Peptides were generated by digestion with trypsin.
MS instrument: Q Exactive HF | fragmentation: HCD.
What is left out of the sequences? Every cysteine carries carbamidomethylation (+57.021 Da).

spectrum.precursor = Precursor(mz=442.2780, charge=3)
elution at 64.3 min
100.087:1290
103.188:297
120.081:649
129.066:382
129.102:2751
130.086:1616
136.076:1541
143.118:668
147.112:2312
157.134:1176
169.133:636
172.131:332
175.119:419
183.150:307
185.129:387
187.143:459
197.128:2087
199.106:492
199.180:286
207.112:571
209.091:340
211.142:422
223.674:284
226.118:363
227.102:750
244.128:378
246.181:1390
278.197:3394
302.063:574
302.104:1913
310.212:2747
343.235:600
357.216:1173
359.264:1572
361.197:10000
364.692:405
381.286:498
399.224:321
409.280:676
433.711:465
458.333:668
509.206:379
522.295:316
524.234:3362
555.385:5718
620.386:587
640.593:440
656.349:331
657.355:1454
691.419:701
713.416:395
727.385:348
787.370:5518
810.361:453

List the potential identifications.
1. IKEQTGLPVLVK (prob. 99%)

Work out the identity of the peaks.
* 129.102 = y1-H2O
* 130.086 = y1-NH3
* 147.112 = y1
* 246.181 = y2
* 278.197 = y5²⁺
* 310.212 = LPV internal
* 343.235 = a3
* 359.264 = y3
* 409.280 = PVLV internal
* 458.333 = y4
* 555.385 = y5
* 657.355 = b6